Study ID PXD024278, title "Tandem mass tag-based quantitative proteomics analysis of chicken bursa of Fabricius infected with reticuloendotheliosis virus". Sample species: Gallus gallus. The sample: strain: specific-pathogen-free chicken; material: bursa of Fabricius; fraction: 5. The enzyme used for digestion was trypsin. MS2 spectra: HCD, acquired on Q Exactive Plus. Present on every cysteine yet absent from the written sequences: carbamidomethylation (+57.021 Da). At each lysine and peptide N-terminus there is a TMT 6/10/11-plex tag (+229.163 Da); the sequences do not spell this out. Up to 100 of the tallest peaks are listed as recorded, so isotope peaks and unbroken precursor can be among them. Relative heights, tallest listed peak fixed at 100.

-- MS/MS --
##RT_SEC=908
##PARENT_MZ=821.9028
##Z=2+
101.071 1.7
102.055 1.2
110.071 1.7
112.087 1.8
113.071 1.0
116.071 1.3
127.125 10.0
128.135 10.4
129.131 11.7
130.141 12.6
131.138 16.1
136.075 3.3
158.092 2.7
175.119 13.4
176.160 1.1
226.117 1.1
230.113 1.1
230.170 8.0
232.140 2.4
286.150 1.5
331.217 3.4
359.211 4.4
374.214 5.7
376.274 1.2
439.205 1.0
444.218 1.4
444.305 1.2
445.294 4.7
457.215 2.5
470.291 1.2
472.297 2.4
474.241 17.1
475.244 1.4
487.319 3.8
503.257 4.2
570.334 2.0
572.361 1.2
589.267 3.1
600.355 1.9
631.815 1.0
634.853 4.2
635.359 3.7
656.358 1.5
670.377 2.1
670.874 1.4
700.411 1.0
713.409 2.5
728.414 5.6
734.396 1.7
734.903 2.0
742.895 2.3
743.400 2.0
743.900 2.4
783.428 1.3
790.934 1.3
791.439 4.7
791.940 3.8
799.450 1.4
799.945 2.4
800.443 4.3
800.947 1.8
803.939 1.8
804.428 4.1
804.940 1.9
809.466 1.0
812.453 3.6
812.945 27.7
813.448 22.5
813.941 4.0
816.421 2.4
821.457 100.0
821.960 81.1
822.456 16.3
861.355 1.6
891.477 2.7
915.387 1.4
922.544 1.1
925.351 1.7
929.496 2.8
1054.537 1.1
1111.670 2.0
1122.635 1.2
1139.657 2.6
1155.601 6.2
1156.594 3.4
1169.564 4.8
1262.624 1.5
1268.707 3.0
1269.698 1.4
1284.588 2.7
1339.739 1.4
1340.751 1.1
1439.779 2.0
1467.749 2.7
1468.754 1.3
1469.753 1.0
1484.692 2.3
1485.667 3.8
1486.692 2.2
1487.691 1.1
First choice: ELQQYYN[Deamidated]NQGR
Reliability: 99%
Chemical formula: C68[13C]4H108N19[15N]O24; Precursor error: -2.4 ppm; Intensity explained: 28%; Cleavages seen: 9 of 10; Protein: Interferon regulatory factor 8 (IRF8, Q90871); Observed mass: 1641.791 Da
Peak labels:
m/z 474.241: y4
m/z 131.138: reporter
m/z 175.119: y1
m/z 130.141: reporter
m/z 129.131: reporter
m/z 128.135: reporter
m/z 127.125: reporter
m/z 230.170: intact tag
m/z 728.414: b4
m/z 1169.564: b7
m/z 359.211: b1
m/z 331.217: a1
m/z 136.075: imm. Y
m/z 589.267: y5
m/z 1284.588: y10
m/z 891.477: b5
m/z 158.092: y1-NH3
m/z 457.215: y4-NH3
m/z 232.140: y2
m/z 472.297: b2
m/z 600.355: b3
m/z 112.087: imm. R-NH3
m/z 101.071: imm. Q
m/z 475.244: y4 iso1
m/z 915.387: y7
m/z 444.305: a2
m/z 102.055: imm. E
m/z 572.361: a3
m/z 1054.537: b6